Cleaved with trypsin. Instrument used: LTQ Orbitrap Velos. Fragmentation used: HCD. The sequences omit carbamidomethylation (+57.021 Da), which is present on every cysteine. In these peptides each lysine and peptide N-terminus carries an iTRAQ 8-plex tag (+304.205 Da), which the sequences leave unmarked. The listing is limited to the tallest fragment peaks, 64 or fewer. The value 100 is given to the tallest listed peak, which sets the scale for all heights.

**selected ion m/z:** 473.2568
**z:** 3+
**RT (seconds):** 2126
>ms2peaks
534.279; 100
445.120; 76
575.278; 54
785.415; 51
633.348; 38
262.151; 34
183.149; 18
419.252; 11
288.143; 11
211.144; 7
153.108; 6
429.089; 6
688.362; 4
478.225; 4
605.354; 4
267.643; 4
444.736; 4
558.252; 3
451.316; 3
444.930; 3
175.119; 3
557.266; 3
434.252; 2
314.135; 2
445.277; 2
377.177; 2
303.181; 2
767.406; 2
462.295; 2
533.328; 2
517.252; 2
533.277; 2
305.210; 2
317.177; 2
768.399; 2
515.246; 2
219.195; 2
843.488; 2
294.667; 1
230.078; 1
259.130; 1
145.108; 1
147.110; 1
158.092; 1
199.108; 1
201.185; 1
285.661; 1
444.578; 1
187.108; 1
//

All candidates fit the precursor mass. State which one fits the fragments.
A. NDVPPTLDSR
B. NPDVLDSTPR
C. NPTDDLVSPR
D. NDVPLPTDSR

Selected: D, NDVPLPTDSR. Counting the matched b and y ions gives 8 for A, 7 for B, 2 for C and 12 for D.

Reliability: high
Labelled peaks:
  158.092 y1-NH3
  175.119 y1
  183.149 internal-PL-CO
  199.108 internal-PT
  211.144 internal-PL
  262.151 y2
  288.143 y5^2
  305.210 intact tag
  314.135 internal-PTD
  377.177 y3
  419.252 b1
  478.225 y4
  517.252 b2-NH3
  534.279 b2
  557.266 y5-H2O
  558.252 y5-NH3
  575.278 y5
  605.354 a3
  633.348 b3
  688.362 y6
  767.406 y7-H2O
  768.399 y7-H2O iso1
  785.415 y7
  843.488 b5